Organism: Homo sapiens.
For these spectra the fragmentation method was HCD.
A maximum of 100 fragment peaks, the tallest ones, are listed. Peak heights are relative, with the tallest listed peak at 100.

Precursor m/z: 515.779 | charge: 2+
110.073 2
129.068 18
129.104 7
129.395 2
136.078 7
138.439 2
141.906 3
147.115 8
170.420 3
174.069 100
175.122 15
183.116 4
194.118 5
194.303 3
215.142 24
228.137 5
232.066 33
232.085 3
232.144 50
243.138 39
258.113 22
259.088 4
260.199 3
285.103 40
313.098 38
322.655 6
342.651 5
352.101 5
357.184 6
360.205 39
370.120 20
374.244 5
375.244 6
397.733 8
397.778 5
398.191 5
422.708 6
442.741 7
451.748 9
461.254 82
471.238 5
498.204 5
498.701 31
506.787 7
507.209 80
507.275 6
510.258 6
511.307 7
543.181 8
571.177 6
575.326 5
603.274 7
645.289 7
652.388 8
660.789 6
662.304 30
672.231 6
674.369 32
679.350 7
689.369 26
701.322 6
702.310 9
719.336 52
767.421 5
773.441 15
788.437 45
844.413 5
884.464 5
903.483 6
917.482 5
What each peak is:
ion	m/z
y1 +R	175.122
y2 +G	232.144
y3 +Q	360.205
y4 +T	461.254
y6 +EV	689.369
y7 +V	788.437
b2 +EL	243.138
a2	215.142
p-H2O++	506.787
p-NH3++	507.275
Best match: ELVEVTQGR (prob. 85%) or anything else (prob. 15%)
Mods: none | Calculated monoisotopic mass: 1029.5455 Da | Cleavages seen: 6 of 8 | Stretches of unproven order: E1-L2, E4-V5